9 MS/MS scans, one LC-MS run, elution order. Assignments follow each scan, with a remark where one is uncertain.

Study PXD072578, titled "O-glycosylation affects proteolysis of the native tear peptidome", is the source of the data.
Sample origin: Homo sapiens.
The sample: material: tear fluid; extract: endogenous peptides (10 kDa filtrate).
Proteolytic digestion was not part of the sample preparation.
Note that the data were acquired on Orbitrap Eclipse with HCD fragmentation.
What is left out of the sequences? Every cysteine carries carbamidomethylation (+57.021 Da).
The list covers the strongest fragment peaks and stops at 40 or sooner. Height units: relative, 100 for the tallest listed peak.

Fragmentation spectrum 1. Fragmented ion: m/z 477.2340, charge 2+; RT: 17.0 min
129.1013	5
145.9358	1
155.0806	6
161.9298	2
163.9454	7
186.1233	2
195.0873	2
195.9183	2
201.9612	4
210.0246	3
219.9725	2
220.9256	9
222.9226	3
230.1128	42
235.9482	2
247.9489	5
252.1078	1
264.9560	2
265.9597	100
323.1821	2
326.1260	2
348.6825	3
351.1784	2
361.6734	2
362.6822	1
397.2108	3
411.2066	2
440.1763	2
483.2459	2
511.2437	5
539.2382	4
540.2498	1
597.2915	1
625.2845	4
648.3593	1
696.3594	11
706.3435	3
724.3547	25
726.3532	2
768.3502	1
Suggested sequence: GKGMHGGVPGG (90%)
Monoisotopic mass: 952.4549 Da
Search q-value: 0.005
Observed mass: 952.453 Da
Ions assigned:
129.1013	5	?
145.9358	1	?
155.0806	6	?
161.9298	2	?
163.9454	7	?
186.1233	2	b2
195.0873	2	?
195.9183	2	?
201.9612	4	?
210.0246	3	?
219.9725	2	?
220.9256	9	?
222.9226	3	?
230.1128	42	y3
235.9482	2	?
247.9489	5	?
252.1078	1	HGG internal
264.9560	2	?
265.9597	100	?
323.1821	2	?
326.1260	2	GMH internal
348.6825	3	?
351.1784	2	HGGV internal
361.6734	2	?
362.6822	1	b8++
397.2108	3	?
411.2066	2	b9++
440.1763	2	?
483.2459	2	a5
511.2437	5	b5
539.2382	4	?
540.2498	1	?
597.2915	1	a7
625.2845	4	b7
648.3593	1	?
696.3594	11	a8
706.3435	3	b8-H2O
724.3547	25	b8
726.3532	2	?
768.3502	1	y9

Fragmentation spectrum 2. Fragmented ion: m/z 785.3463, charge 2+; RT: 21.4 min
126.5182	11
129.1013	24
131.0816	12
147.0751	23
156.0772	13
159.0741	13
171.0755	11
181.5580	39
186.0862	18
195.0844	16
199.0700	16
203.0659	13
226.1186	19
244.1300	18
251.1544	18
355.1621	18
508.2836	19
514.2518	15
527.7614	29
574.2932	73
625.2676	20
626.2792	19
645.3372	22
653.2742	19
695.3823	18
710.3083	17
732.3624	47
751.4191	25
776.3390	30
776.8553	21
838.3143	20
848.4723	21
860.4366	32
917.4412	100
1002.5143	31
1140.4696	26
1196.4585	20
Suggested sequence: [-17.0265]-QSESTHGQSAPSTGGR (90%)
Monoisotopic mass: 1568.6815 Da
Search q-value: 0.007
Observed mass: 1568.678 Da
Ions assigned:
126.5182	11	?
129.1013	24	?
131.0816	12	?
147.0751	23	?
156.0772	13	?
159.0741	13	?
171.0755	11	a2
181.5580	39	?
186.0862	18	?
195.0844	16	?
199.0700	16	b2
203.0659	13	?
226.1186	19	?
244.1300	18	?
251.1544	18	?
355.1621	18	?
508.2836	19	?
514.2518	15	?
527.7614	29	y11++
574.2932	73	y6
625.2676	20	?
626.2792	19	?
645.3372	22	y7
653.2742	19	?
695.3823	18	?
710.3083	17	?
732.3624	47	y8
751.4191	25	?
776.3390	30	precursor-H2O++
776.8553	21	?
838.3143	20	?
848.4723	21	?
860.4366	32	y9
917.4412	100	y10
1002.5143	31	?
1140.4696	26	?
1196.4585	20	?

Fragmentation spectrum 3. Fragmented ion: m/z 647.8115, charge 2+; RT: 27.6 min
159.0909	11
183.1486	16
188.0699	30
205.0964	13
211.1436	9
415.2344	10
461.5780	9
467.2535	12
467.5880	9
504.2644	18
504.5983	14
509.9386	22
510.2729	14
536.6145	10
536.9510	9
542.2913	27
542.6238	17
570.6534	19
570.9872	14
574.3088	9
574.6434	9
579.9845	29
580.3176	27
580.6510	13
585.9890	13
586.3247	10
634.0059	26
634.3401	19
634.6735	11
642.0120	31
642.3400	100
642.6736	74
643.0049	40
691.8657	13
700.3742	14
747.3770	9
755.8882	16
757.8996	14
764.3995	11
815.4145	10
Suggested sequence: none found
Observed mass: 1293.608 Da

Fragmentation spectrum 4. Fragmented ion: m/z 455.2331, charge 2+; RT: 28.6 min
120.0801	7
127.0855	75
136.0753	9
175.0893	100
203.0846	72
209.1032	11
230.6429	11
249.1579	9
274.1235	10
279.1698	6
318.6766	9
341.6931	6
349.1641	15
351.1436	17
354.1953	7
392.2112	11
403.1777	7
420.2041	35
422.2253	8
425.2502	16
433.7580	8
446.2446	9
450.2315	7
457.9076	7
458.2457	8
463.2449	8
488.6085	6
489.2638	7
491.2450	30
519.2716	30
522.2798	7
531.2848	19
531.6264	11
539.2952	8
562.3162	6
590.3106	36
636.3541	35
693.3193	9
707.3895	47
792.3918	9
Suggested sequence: AMAPNHAVV (95%)
Monoisotopic mass: 908.4538 Da
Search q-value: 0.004
Observed mass: 908.452 Da
Ions assigned:
120.0801	7	?
127.0855	75	?
136.0753	9	?
175.0893	100	a2
203.0846	72	b2
209.1032	11	HA internal
230.6429	11	?
249.1579	9	?
274.1235	10	b3
279.1698	6	?
318.6766	9	y6++
341.6931	6	?
349.1641	15	PNH internal
351.1436	17	?
354.1953	7	y7++
392.2112	11	?
403.1777	7	?
420.2041	35	APNH internal
422.2253	8	?
425.2502	16	y4
433.7580	8	?
446.2446	9	?
450.2315	7	?
457.9076	7	?
458.2457	8	?
463.2449	8	?
488.6085	6	?
489.2638	7	?
491.2450	30	?
519.2716	30	PNHAV internal
522.2798	7	?
531.2848	19	?
531.6264	11	?
539.2952	8	y5
562.3162	6	?
590.3106	36	?
636.3541	35	y6
693.3193	9	b7
707.3895	47	y7
792.3918	9	b8

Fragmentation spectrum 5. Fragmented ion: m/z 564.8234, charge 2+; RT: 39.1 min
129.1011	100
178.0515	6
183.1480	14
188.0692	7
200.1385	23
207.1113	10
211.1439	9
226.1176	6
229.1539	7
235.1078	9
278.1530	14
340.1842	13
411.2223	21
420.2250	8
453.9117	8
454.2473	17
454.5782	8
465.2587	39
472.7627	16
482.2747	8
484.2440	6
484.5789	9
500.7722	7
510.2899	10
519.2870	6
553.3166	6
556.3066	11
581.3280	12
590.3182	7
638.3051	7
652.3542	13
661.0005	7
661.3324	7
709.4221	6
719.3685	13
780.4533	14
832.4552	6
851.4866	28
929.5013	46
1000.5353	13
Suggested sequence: no confident match
Observed mass: 1127.632 Da

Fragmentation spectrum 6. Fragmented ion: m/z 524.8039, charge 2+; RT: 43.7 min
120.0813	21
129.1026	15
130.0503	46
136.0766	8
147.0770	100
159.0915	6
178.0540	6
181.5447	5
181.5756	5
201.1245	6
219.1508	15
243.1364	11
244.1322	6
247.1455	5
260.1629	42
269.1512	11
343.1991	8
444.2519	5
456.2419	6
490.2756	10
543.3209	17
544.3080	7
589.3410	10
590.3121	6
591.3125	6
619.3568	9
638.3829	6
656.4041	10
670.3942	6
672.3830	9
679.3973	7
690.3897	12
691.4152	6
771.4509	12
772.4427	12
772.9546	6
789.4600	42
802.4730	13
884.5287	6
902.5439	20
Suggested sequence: FVKDVTVLQ (95%)
Monoisotopic mass: 1047.5964 Da
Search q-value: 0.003
Observed mass: 1047.593 Da
Ions assigned:
120.0813	21	imm F
129.1026	15	?
130.0503	46	y1-NH3
136.0766	8	?
147.0770	100	y1
159.0915	6	?
178.0540	6	?
181.5447	5	?
181.5756	5	?
201.1245	6	VT internal
219.1508	15	a2
243.1364	11	y2-NH3
244.1322	6	KD internal
247.1455	5	b2
260.1629	42	y2
269.1512	11	?
343.1991	8	VKD internal
444.2519	5	KDVT internal
456.2419	6	?
490.2756	10	b4
543.3209	17	?
544.3080	7	?
589.3410	10	b5
590.3121	6	?
591.3125	6	?
619.3568	9	?
638.3829	6	?
656.4041	10	?
670.3942	6	?
672.3830	9	b6-H2O
679.3973	7	?
690.3897	12	b6
691.4152	6	?
771.4509	12	b7-H2O
772.4427	12	?
772.9546	6	?
789.4600	42	b7
802.4730	13	y7
884.5287	6	b8-H2O
902.5439	20	b8

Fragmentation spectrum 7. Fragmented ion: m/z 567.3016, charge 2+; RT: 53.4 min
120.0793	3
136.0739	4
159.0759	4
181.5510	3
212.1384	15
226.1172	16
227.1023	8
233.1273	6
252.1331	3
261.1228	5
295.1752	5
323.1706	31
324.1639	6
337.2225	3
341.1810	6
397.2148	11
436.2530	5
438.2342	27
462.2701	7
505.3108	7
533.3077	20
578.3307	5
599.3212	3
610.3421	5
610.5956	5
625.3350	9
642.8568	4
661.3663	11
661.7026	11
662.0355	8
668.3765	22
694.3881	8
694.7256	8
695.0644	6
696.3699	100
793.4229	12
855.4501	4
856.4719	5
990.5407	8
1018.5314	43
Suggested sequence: YPPGPLAPPQP (95%)
Monoisotopic mass: 1132.5917 Da
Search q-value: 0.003
Observed mass: 1132.589 Da
Ions assigned:
120.0793	3	?
136.0739	4	imm Y
159.0759	4	?
181.5510	3	?
212.1384	15	?
226.1172	16	y2-H2O
227.1023	8	y2-NH3
233.1273	6	a2
252.1331	3	PPG internal
261.1228	5	b2
295.1752	5	?
323.1706	31	y3-H2O
324.1639	6	?
337.2225	3	?
341.1810	6	y3
397.2148	11	?
436.2530	5	PGPLA internal
438.2342	27	y4
462.2701	7	PPGPL internal
505.3108	7	?
533.3077	20	PPGPLA internal
578.3307	5	?
599.3212	3	?
610.3421	5	?
610.5956	5	?
625.3350	9	b6
642.8568	4	?
661.3663	11	?
661.7026	11	?
662.0355	8	?
668.3765	22	a7
694.3881	8	?
694.7256	8	?
695.0644	6	?
696.3699	100	b7
793.4229	12	b8
855.4501	4	?
856.4719	5	?
990.5407	8	a10
1018.5314	43	b10

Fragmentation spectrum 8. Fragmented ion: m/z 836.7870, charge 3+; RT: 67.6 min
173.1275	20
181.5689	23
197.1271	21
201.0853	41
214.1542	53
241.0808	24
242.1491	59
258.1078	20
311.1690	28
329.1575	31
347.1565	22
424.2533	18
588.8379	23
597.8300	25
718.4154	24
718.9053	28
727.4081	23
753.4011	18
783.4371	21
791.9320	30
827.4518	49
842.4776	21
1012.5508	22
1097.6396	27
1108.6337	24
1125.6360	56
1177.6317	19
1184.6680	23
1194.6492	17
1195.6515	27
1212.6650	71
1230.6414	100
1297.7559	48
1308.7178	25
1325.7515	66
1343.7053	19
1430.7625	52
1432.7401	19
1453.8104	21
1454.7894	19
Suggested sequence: QEIKLETTLVGILQIEQESIHS (40%); alternatively something else (60%)
Observed mass: 2507.339 Da
Ions assigned:
173.1275	20	?
181.5689	23	?
197.1271	21	?
201.0853	41	?
214.1542	53	?
241.0808	24	b2-NH3
242.1491	59	?
258.1078	20	b2
311.1690	28	?
329.1575	31	?
347.1565	22	?
424.2533	18	?
588.8379	23	?
597.8300	25	b11-H2O++
718.4154	24	?
718.9053	28	?
727.4081	23	?
753.4011	18	?
783.4371	21	y14++
791.9320	30	?
827.4518	49	?
842.4776	21	b7
1012.5508	22	?
1097.6396	27	?
1108.6337	24	?
1125.6360	56	?
1177.6317	19	?
1184.6680	23	?
1194.6492	17	b11-H2O
1195.6515	27	b11-NH3
1212.6650	71	b11
1230.6414	100	?
1297.7559	48	?
1308.7178	25	b12-NH3
1325.7515	66	b12
1343.7053	19	?
1430.7625	52	?
1432.7401	19	?
1453.8104	21	?
1454.7894	19	?
Probable co-eluting peptide: QLSLPRFPSVSLQEA/2 at m/z 836.45, with b2 242.1491, y3 347.1565, b10 1125.6360, y11 1230.6414, y13 1430.7625, b13 1453.8104

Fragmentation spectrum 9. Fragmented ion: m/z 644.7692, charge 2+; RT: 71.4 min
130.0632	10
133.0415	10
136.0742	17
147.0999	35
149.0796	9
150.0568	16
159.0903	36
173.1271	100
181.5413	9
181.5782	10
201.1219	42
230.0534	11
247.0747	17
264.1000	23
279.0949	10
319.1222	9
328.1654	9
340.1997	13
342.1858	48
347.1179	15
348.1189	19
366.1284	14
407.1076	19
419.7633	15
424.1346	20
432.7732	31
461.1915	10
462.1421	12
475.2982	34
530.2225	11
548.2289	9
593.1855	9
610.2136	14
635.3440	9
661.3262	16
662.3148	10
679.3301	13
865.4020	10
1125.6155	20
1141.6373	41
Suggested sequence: TVYDSIWCNM (98%)
Monoisotopic mass: 1287.5264 Da
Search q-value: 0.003
Observed mass: 1287.524 Da
Ions assigned:
130.0632	10	?
133.0415	10	imm C(cam)
136.0742	17	imm Y
147.0999	35	?
149.0796	9	?
150.0568	16	y1
159.0903	36	imm W
173.1271	100	a2
181.5413	9	?
181.5782	10	?
201.1219	42	b2
230.0534	11	?
247.0747	17	y2-NH3
264.1000	23	y2
279.0949	10	YD internal
319.1222	9	WC-CO internal
328.1654	9	?
340.1997	13	?
342.1858	48	?
347.1179	15	WC internal
348.1189	19	YDS-H2O internal
366.1284	14	YDS internal
407.1076	19	y3-NH3
419.7633	15	?
424.1346	20	y3
432.7732	31	?
461.1915	10	?
462.1421	12	?
475.2982	34	?
530.2225	11	?
548.2289	9	b5-H2O
593.1855	9	y4-NH3
610.2136	14	y4
635.3440	9	?
661.3262	16	b6-H2O
662.3148	10	?
679.3301	13	b6
865.4020	10	b7
1125.6155	20	?
1141.6373	41	?